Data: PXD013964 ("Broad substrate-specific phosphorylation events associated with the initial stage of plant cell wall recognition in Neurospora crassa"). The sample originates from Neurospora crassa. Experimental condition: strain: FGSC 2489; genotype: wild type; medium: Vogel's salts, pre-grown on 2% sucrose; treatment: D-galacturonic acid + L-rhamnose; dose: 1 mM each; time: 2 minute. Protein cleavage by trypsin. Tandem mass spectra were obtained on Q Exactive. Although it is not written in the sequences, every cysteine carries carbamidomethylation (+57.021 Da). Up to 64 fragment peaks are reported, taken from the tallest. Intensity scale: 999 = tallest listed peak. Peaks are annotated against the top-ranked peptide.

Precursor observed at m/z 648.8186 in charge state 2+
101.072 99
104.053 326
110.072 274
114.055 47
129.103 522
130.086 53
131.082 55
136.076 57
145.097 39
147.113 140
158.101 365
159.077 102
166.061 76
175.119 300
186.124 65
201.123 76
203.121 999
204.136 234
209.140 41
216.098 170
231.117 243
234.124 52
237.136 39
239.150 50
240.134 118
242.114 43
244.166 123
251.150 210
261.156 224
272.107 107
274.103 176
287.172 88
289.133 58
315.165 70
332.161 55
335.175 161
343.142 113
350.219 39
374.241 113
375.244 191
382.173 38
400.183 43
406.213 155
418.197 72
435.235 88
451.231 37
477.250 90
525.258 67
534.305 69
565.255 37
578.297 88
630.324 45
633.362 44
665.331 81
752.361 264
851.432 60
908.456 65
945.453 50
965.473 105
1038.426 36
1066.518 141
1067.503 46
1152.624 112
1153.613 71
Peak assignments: {"y1": 147.113, "y2": 204.136, "y3": 335.175, "y4": 406.213, "y5": 477.250, "y6": 578.297, "y7": 665.331, "y8": 752.361, "y9": 851.432, "y10": 908.456, "y11": 965.473, "y12": 1066.518, "b2": 231.117, "b3": 332.161, "y1-H2O": 129.103, "y1-NH3": 130.086, "y2-H2O": 186.124, "a2": 203.121, "internal TG-CO": 131.082, "internal TG": 159.077, "internal VT": 201.123, "internal TGG": 216.098, "internal VTGG": 315.165, "immonium M": 104.053}
Top candidate: MVTGGVSSTAAMGK (99%)
Formula: C52H93N15O19S2
Calculated monoisotopic mass: 1295.6214 Da
Share of listed intensity explained: 53%
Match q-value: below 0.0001
Taxon: Neurospora crassa
Order not fixed by the main ion series: M1-V2